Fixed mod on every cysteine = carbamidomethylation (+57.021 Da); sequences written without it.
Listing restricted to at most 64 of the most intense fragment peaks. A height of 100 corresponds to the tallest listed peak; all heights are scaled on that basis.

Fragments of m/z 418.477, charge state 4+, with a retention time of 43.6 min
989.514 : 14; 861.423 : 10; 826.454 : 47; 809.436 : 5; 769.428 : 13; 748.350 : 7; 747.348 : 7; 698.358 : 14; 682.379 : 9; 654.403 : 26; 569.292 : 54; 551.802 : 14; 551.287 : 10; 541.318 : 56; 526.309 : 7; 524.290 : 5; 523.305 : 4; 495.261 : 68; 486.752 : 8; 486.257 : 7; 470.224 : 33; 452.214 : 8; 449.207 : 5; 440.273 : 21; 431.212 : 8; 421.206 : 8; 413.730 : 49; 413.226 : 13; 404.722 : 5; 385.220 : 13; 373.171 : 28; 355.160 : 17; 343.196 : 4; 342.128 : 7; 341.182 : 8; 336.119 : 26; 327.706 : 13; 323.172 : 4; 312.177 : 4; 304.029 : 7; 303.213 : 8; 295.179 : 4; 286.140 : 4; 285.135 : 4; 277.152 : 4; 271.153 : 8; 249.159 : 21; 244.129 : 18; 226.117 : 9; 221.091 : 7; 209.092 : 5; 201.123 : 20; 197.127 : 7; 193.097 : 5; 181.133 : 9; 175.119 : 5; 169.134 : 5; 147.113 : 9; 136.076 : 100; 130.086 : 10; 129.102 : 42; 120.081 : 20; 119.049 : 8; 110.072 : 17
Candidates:
1. KDEPVIYGDITHRK, 99%
PTMs: none
Molecular formula: C74H119N21O23
Calculated mass: 1669.8788 Da
Explained intensity: 81%
Bonds covered: 12 of 13
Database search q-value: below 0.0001
Measured neutral mass: 1669.879 Da
Assigned peaks: 110.072 = immonium H, 129.102 = y1-H2O, 130.086 = y1-NH3, 136.076 = immonium Y, 147.113 = y1, 169.134 = internal-PV-CO, 193.097 = internal-YG-CO, 197.127 = internal-PV, 221.091 = internal-YG, 226.117 = b2-H2O, 244.129 = b2, 249.159 = internal-IY-CO, 277.152 = internal-IY, 286.140 = internal-GDI, 303.213 = y2, 327.706 = y5^2+, 336.119 = internal-YGD, 342.128 = internal-DEP, 355.160 = b3-H2O, 373.171 = b3, 385.220 = y6^2+, 404.722 = y7-H2O^2+, 413.730 = y7^2+, 440.273 = y3, 452.214 = b4-H2O, 470.224 = b4, 486.257 = y8-H2O^2+, 486.752 = y8-NH3^2+, 495.261 = y8^2+, 523.305 = y4-H2O, 524.290 = y4-NH3, 541.318 = y4, 551.287 = b5-H2O, 551.802 = y9^2+, 569.292 = b5, 654.403 = y5, 682.379 = b6, 769.428 = y6, 826.454 = y7, 989.514 = y8

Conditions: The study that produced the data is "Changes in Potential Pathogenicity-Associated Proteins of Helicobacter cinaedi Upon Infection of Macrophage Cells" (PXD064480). The sample under study is from Helicobacter cinaedi CCUG 18818 = ATCC BAA-847. Sample details: strain: ATCC BAA-847. The peptides come from proteins digested with trypsin. Spectra from Q Exactive HF.